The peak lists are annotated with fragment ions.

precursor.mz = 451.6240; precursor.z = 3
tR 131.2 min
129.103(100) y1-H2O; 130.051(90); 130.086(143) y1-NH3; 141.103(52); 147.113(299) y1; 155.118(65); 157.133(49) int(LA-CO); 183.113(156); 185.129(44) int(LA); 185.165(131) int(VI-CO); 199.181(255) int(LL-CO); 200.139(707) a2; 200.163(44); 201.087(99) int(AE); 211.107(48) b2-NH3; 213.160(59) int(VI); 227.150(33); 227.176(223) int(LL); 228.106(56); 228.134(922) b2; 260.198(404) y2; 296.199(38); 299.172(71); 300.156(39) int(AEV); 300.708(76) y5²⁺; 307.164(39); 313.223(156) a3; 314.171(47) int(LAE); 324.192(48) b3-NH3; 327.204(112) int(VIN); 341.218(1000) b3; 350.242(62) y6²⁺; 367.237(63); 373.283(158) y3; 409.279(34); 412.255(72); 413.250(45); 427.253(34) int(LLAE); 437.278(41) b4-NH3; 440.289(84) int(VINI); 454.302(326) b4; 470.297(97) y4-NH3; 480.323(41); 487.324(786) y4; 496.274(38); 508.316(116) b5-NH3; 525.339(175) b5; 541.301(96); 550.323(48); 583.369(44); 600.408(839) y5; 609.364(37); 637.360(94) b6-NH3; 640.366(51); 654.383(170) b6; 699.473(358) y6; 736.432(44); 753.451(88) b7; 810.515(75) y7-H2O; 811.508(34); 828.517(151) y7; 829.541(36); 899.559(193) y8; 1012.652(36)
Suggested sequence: NLLLAEVINIIK
Match confidence: 99%
Chemical formula: C63H113N15O17
Matched intensity: 87%
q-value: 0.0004
Source protein: 4-aminobutyrate aminotransferase, mitochondrial (Abat, P50554)
Residues whose order the peaks leave open: N1-L2

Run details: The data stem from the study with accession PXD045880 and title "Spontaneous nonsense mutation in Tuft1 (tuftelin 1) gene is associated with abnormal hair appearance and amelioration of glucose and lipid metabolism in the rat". organism=Rattus norvegicus. Recorded for this sample: strain: BXH6 recombinant inbred; material: liver; genotype: Tuft1 nonsense mutant. Proteins were subjected to digestion with trypsin. Fragmentation was carried out by HCD, with Orbitrap Exploris 480 as the instrument.